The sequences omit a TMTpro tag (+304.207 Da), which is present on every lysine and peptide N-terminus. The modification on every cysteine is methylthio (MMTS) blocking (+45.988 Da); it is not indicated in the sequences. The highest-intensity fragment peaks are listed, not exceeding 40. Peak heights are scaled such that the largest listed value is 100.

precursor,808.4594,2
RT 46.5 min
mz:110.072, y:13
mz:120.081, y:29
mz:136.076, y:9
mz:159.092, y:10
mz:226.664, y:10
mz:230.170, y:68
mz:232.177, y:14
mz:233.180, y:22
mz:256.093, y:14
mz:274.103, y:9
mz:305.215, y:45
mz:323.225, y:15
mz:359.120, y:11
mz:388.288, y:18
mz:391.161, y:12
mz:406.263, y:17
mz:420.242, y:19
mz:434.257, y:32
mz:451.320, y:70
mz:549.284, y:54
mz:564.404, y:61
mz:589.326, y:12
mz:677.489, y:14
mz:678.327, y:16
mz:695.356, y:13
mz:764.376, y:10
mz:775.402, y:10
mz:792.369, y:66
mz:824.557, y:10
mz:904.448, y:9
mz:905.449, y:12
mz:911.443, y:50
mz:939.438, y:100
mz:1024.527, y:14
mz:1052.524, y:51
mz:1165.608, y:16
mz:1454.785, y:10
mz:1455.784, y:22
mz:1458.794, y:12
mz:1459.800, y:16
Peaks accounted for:
- 939.438: b5
- 451.320: y1
- 792.369: b4
- 564.404: y2
- 549.284: b2
- 1052.524: b6
- 911.443: a5
- 305.215: intact tag
- 434.257: b1
- 120.081: immonium F
- 406.263: a1
- 678.327: b3
- 1165.608: b7
- 677.489: y3
- 1024.527: a6
- 391.161: int(ENF)
- 359.120: int(DEN)
- 824.557: y4
- 764.376: a4
Candidates, best first: {"EDENFILK": "99%"}
Mods: only the fixed ones | Chemical formula: C61[13C]14H120N12[15N]4O22 | Monoisotopic mass: 1614.9114 Da | Matched intensity: 67% | Cleavages seen: 7 of 7 | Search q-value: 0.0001 | Protein match: Peptidyl-prolyl cis-trans isomerase A (PPIA, P62937) | Precursor neutral mass: 1614.904 Da

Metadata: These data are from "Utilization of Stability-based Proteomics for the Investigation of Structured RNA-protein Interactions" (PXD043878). The sample analysed here came from Homo sapiens. The proteins underwent trypsin digestion. Acquisition: HCD on Orbitrap Exploris 480.